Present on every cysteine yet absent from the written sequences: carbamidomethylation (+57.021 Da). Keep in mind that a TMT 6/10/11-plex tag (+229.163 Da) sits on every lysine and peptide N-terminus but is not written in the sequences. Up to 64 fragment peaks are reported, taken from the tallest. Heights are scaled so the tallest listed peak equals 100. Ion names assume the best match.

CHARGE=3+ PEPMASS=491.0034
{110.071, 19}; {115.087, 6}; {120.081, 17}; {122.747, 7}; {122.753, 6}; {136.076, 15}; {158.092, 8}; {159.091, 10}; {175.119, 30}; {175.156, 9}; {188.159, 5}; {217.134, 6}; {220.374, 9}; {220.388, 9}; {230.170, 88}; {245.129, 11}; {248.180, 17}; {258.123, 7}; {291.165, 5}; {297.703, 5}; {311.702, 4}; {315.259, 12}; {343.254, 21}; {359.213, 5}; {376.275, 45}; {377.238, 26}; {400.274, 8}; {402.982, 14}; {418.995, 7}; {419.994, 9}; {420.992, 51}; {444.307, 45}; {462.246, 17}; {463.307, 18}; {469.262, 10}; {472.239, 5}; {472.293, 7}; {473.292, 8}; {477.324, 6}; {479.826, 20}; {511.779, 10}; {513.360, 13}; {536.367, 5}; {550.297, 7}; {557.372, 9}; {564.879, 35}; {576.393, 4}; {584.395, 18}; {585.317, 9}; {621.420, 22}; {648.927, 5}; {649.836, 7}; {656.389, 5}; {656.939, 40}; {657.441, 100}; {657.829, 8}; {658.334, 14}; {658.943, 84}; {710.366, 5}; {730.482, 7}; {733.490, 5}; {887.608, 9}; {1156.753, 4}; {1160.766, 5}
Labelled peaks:
376.275  y1 +K
887.608  y4 +PGK
444.307  y4^2
479.826  y5^2 +A
536.367  y6^2 +L
564.879  y7^2 +G
343.254  b1 +L
400.274  b2 +G
513.360  b3 +L
584.395  b4 +A
315.259  a1
230.170  cleaved tag
Matches:
  LGLAPGKK (confidence 0.99)
Elemental formula: C60[13C]12H126N13[15N]3O15; Matched intensity: 30%; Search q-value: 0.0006; Protein match: Transporter (DQK91_07560, A0A6P1ZIP5); Taxon: Oceanidesulfovibrio marinus; Order not fixed by the main ion series: P5-K7

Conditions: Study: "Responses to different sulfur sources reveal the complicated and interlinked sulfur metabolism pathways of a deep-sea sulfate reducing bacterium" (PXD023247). The biological source of the sample is Oceanidesulfovibrio marinus. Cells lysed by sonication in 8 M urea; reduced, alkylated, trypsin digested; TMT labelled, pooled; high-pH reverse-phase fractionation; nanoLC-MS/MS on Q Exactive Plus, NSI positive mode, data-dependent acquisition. Sample conditions: run type: fraction series; strain: CS1; material: cells. Protease for the digest: trypsin. Fragment spectra were generated by HCD and measured on Q Exactive Plus.